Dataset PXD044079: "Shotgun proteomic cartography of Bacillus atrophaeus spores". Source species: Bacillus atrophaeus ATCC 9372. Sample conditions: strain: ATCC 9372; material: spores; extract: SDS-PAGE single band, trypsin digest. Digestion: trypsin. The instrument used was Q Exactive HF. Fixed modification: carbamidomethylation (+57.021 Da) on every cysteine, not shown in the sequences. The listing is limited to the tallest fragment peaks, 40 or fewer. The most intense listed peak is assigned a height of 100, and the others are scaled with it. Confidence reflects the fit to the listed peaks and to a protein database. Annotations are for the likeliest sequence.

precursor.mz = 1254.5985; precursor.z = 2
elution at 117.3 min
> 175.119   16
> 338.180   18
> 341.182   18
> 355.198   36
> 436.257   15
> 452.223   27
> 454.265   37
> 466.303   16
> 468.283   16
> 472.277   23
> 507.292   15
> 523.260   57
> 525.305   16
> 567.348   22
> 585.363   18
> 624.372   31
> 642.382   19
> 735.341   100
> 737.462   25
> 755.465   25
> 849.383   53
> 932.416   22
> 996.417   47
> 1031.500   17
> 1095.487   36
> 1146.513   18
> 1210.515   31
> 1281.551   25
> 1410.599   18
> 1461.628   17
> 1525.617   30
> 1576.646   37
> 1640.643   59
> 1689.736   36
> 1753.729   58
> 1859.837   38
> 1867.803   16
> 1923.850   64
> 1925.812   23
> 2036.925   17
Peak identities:
735.341,y6
1923.850,y17
1640.643,y14
1753.729,y15
523.260,y4
849.383,y7
996.417,y8
1859.837,y17-CH4SO
1576.646,y14-CH4SO
454.265,b5-H2O
1095.487,y9
1689.736,y15-CH4SO
1210.515,y10
624.372,b7-H2O
1525.617,y13
452.223,y3
755.465,b8
737.462,b8-H2O
1281.551,y11
472.277,b5
567.348,b6-H2O
932.416,y8-CH4SO
642.382,b7
1146.513,y10-CH4SO
585.363,b6
1410.599,y12
338.180,y2
341.182,b4-H2O
2036.925,y18
1461.628,y13-CH4SO
175.119,y1
Plausible peptides:
1. TAVSLLGLLDDEADVM[+15.9949]NPDANYR	99%
PTMs: oxidation on M16 | Calculated monoisotopic mass: 2507.1850 Da | Precursor mass error: -1.0 ppm | Matched intensity: 86% | Cleavages seen: 17 of 22 | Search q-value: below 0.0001 | Taxon: Bacillus atrophaeus | Residues the ladder does not order: T1-L5, P18-D19